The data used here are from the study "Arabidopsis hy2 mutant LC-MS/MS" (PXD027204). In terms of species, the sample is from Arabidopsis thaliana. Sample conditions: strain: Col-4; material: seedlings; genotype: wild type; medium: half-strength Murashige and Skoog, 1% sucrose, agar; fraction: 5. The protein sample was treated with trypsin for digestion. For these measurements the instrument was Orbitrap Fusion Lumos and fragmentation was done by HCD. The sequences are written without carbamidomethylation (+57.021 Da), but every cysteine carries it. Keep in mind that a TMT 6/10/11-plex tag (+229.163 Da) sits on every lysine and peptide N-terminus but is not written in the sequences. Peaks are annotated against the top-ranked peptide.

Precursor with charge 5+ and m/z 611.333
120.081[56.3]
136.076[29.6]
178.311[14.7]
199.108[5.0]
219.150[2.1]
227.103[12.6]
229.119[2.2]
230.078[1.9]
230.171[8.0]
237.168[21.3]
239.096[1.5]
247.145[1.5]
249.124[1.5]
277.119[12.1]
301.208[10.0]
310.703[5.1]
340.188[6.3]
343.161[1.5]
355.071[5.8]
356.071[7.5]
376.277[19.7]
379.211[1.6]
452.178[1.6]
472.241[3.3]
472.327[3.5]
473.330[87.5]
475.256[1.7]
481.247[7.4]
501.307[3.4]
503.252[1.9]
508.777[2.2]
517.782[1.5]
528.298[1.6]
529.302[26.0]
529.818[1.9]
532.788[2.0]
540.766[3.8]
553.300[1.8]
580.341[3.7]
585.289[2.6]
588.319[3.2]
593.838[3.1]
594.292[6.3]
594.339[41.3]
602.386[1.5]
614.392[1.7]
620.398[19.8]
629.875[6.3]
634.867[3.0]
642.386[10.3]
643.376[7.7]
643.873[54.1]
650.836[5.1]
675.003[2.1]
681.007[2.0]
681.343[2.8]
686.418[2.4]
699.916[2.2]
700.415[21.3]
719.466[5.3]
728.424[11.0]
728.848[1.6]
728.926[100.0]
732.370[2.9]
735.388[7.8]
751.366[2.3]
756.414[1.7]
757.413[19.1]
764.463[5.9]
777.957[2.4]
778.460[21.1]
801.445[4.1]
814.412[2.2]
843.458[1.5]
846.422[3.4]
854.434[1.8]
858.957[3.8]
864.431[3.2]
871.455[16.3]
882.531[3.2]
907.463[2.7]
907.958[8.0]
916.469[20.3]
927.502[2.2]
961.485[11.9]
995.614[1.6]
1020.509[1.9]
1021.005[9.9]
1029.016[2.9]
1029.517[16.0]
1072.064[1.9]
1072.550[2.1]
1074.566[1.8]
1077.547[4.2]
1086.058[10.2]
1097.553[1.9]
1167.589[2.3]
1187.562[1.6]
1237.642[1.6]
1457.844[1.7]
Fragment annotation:
ion	m/z
y2	473.330
Imm-F	120.081
Imm-Y	136.076
b3	529.302
y2++	237.168
b12++	916.469
y3	620.398
y1	376.277
b5	757.413
b6	871.455
b14++	1029.517
internal PE	227.103
internal EF	277.119
internal PEFKDD	961.485
b4	642.386
b15++	1086.058
b1	301.208
b14-NH3++	1021.005
tag ion	230.171
b12-NH3++	907.958
internal FKDD	735.388
internal PEL	340.188
y4	719.466
y3++	310.703
internal PE-CO	199.108
b15-NH3++	1077.547
b10++	801.445
b11++	858.957
a3	501.307
y5	882.531
internal KDD	588.319
b12-H2O++	907.463
b16++	1167.589
internal ID	229.119
internal VF-CO	219.150
internal PELY	503.252
internal DN	230.078
b8	1097.553
b14-H2O++	1020.509
b6-NH3	854.434
a4	614.392
y6	995.614
internal IDN	343.161
internal EF-CO	249.124
y3-H2O	602.386
a6	843.458
internal VF	247.145
Suggested sequence: APMIDNPEFKDDPELYVFPK
Confidence in the match: near certain
Other candidates: none
Calculated mass: 3051.6236 Da; Bond coverage: 15 of 19; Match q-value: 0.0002; Stretches of unproven order: P2-M3, P7-E8, F9-K10, P13-E14